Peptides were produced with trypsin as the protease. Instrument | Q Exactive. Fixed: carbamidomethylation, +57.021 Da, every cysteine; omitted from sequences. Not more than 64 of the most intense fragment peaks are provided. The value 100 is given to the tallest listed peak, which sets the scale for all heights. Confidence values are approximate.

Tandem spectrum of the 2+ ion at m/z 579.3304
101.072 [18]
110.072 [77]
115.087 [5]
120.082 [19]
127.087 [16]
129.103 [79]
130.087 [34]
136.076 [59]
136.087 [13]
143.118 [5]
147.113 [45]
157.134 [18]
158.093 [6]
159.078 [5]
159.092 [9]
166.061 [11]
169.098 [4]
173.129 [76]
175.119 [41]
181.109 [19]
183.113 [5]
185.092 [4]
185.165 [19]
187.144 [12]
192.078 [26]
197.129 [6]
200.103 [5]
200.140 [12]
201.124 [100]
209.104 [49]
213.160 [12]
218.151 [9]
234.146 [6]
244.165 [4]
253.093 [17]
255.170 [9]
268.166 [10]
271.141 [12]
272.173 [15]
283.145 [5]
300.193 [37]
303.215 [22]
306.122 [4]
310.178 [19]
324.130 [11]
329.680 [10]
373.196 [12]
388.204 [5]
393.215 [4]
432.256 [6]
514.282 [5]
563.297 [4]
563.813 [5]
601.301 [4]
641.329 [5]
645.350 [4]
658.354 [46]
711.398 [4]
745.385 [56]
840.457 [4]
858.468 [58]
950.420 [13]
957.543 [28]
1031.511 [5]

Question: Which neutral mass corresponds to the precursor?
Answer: 1156.646 Da = 2 × (m/z − 1.00728).

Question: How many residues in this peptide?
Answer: The peptide is 10 residues long.

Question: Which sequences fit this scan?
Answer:
#1 SLVLSPEEKR, probability 0.99

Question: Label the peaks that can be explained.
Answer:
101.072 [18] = none
110.072 [77] = none
115.087 [5] = none
120.082 [19] = none
127.087 [16] = none
129.103 [79] = none
130.087 [34] = none
136.076 [59] = none
136.087 [13] = none
143.118 [5] = none
147.113 [45] = none
157.134 [18] = none
158.093 [6] = y1-NH3
159.078 [5] = none
159.092 [9] = none
166.061 [11] = none
169.098 [4] = none
173.129 [76] = a2
175.119 [41] = y1
181.109 [19] = none
183.113 [5] = b2-H2O
185.092 [4] = internal SP
185.165 [19] = internal LV-CO
187.144 [12] = none
192.078 [26] = none
197.129 [6] = none
200.103 [5] = none
200.140 [12] = none
201.124 [100] = b2
209.104 [49] = none
213.160 [12] = internal LV
218.151 [9] = none
234.146 [6] = none
244.165 [4] = none
253.093 [17] = none
255.170 [9] = none
268.166 [10] = none
271.141 [12] = none
272.173 [15] = none
283.145 [5] = none
300.193 [37] = b3
303.215 [22] = y2
306.122 [4] = none
310.178 [19] = none
324.130 [11] = none
329.680 [10] = y5++
373.196 [12] = y6++
388.204 [5] = none
393.215 [4] = none
432.256 [6] = y3
514.282 [5] = none
563.297 [4] = none
563.813 [5] = none
601.301 [4] = none
641.329 [5] = y5-NH3
645.350 [4] = none
658.354 [46] = y5
711.398 [4] = none
745.385 [56] = y6
840.457 [4] = y7-H2O
858.468 [58] = y7
950.420 [13] = none
957.543 [28] = y8
1031.511 [5] = none

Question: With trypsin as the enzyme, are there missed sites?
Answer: 1, located after K9.